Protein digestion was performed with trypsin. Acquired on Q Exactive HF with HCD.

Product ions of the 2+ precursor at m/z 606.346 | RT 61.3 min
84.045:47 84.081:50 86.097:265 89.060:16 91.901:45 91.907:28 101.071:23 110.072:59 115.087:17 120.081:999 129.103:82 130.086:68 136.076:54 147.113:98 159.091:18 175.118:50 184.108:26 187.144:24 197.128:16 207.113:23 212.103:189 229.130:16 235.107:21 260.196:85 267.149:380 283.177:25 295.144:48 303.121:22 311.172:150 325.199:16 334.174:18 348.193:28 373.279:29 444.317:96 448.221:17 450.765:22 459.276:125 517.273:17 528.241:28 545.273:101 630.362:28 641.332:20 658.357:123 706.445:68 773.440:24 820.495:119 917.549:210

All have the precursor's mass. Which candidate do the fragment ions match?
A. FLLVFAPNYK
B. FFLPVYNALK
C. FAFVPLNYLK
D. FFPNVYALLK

FFPNVYALLK, listed as D. Matching the b and y ions to the spectrum gives 1 for A, 5 for B, 2 for C and 9 for D.

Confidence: 0.99
Assigned peaks: imm(K-17) (84.081), imm(L/I) (86.097), imm(F) (120.081), y1-18 (129.103), y1-17 (130.086), imm(Y) (136.076), y1 (147.113), internal-PN-28 (184.108), internal-YA-28 (207.113), internal-PN (212.103), internal-YA (235.107), y2 (260.196), a2 (267.149), b2 (295.144), internal-PNV (311.172), internal-VYA (334.174), internal-YAL (348.193), y3 (373.279), y4 (444.317), internal-NVYA (448.221), y8-17^2 (450.765), y8^2 (459.276), internal-PNVYA (545.273), internal-PNVYAL (658.357), y6 (706.445), y7 (820.495), y8 (917.549)